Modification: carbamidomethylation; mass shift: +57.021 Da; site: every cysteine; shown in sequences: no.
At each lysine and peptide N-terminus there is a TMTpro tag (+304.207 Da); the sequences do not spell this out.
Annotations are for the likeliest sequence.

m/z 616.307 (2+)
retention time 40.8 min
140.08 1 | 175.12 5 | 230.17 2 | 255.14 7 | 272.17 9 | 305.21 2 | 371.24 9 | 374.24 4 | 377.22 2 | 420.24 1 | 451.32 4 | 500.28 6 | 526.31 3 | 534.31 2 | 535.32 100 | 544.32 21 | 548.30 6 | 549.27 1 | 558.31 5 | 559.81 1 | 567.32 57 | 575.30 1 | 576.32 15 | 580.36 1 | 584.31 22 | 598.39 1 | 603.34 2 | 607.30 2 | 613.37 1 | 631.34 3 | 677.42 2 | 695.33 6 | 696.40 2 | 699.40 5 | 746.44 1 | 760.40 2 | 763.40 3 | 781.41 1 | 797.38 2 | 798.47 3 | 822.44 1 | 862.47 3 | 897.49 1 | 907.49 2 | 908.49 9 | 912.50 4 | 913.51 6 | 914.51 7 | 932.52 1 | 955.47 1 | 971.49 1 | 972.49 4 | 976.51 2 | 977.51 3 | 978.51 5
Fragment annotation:
- y1, 175.12
- y2, 272.17
- y3, 371.24
- y4, 500.28
- y5, 613.37
- y6, 760.40
- y2-NH3, 255.14
- y6-CH4SO, 696.40
- b4-H3PO4, 763.40
- b4-CH4SO, 797.38
- b5-H3PO4, 862.47
- p-H3PO4(2+), 567.32
- p-CH4SO(2+), 584.31
- p-H2O(2+), 607.30
- whole tag, 305.21
Match: S(+79.97)M(+15.99)LEVPR [0.99]
Chemical formula: C43[13C]7H88N11[15N]2O18PS | Matched intensity: 35% | Bond coverage: 6 of 6 | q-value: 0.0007 | Order not fixed by the main ion series: none

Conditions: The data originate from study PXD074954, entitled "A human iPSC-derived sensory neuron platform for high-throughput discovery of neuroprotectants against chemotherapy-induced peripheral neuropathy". The sample was obtained from Homo sapiens. Sample conditions: run type: fraction series; extract: Fe-NTA phosphopeptide enrichment; fraction: 14. The digest was prepared with trypsin. Spectra from Orbitrap Ascend, fragmentation method HCD.